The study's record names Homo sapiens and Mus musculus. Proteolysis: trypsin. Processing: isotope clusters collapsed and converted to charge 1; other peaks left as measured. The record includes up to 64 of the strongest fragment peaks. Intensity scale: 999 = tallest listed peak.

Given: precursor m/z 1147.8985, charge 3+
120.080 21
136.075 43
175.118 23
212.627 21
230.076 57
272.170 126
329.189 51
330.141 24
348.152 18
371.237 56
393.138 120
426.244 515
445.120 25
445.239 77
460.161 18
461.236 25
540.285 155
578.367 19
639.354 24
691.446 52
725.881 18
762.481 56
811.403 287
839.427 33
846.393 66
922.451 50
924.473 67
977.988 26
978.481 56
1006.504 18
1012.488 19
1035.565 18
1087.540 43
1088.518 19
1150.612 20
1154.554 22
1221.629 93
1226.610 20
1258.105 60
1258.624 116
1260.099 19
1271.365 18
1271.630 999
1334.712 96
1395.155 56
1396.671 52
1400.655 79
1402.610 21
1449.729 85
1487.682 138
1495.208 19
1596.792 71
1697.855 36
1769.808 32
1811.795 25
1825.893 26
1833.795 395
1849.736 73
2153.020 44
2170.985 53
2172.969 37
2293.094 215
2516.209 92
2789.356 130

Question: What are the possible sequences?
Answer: ILHTLLASGEDALDFTQESEPSYIGDVNPPGR (prob. 99%)

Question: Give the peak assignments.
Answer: 120.080 [Imm-F] | 136.075 [Imm-Y] | 175.118 [y1] | 329.189 [y3] | 330.141 [internal-PSY-H2O] | 348.152 [internal-PSY] | 426.244 [y4] | 461.236 [internal-PSYI] | 540.285 [y5] | 578.367 [b5] | 639.354 [y6] | 691.446 [b6] | 762.481 [b7] | 811.403 [y8] | 924.473 [y9] | 977.988 [b18++] | 978.481 [b18++ 13C] | 1012.488 [b19-H2O++] | 1035.565 [b10] | 1087.540 [y10] | 1150.612 [b11] | 1221.629 [b12] | 1271.630 [y12] | 1334.712 [b13] | 1400.655 [y13] | 1449.729 [b14] | 1487.682 [y14] | 1596.792 [b30-H2O++] | 1697.855 [b16] | 1825.893 [b17] | 2153.020 [b20-H2O]

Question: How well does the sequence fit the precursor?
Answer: The calculated m/z comes out at 1147.8985, for an error of 0.0 ppm.